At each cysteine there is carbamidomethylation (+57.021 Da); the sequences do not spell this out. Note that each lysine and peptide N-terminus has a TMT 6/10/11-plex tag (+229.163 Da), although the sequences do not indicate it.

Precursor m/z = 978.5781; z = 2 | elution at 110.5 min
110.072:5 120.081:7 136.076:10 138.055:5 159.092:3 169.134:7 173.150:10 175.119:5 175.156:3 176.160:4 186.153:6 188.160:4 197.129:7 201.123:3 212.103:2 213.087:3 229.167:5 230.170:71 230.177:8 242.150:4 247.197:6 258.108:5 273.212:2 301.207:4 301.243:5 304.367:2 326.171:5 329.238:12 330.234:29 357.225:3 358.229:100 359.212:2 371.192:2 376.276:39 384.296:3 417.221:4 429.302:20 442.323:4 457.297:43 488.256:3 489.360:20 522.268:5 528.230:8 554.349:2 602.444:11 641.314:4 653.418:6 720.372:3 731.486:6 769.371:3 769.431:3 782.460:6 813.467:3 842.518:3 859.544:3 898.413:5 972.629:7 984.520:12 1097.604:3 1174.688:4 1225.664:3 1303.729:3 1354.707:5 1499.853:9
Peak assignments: 358.229 b1, 230.170 intact tag, 457.297 b2, 376.276 y1, 330.234 a1, 429.302 a2, 489.360 y2, 984.520 b7, 602.444 y3, 1499.853 y11, 528.230 int. PVESD, 169.134 int. VP-CO, 972.629 y6, 197.129 int. VP, 731.486 y4, 653.418 b4, 782.460 b5, 326.171 int. PVE, 1354.707 b10, 258.108 int. QE, 1174.688 y8, 242.150 int. LQ, 641.314 int. PVESDL, 1303.729 y9, 1097.604 b8, 1225.664 b9, 859.544 y5, 842.518 y5-NH3, 554.349 b3, 371.192 int. LQE
Likeliest peptide: QVPVESDLQEIIK
Certainty: secure
Mods: only the fixed ones | Formula: C82[13C]8H152N18[15N]2O27 | Calculated mass: 1955.1345 Da | Backbone bonds with an ion: 11 of 12 | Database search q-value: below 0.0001

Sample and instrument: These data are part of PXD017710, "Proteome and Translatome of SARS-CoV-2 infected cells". Origin (species): Homo sapiens. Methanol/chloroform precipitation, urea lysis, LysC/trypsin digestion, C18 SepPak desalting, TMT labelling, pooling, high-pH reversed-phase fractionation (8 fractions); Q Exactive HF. Experimental condition: run type: fraction series; material: cells; fraction: 3. Digestion protease: trypsin. Fragmentation: HCD; instrument: Q Exactive HF.